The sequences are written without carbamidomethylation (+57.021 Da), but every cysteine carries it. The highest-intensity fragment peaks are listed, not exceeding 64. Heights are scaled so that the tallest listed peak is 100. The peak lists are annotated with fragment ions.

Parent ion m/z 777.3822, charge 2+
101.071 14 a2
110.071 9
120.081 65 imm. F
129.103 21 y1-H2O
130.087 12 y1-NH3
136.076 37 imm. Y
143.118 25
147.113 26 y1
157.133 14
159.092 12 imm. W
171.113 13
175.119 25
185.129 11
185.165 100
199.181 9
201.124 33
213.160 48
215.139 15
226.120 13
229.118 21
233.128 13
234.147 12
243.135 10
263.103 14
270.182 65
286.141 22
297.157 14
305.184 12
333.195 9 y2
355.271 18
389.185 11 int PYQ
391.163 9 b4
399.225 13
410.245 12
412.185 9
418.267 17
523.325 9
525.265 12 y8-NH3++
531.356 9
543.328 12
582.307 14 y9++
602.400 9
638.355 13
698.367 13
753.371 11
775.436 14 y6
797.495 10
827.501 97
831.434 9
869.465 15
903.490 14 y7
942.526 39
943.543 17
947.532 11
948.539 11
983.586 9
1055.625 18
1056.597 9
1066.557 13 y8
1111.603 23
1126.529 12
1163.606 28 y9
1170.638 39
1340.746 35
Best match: AGFDPYQSIELWK [confident, 99%]
PTMs: none; Theoretical neutral mass: 1552.7562 Da; Error: -4.1 ppm; Explained intensity: 24%; Bonds covered: 6 of 12; Source protein: Peptidase M48 domain-containing protein (VC_A0581, Q9KM08); Residues: 204-216; Protein's organism: Vibrio cholerae

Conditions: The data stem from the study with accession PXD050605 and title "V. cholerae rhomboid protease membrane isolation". Sample origin: Vibrio cholerae O1 biovar El Tor str. N16961. Sample details: strain: N16961; material: membrane fraction; fraction: gel band 10. Enzyme: trypsin. Run on Orbitrap Fusion Lumos.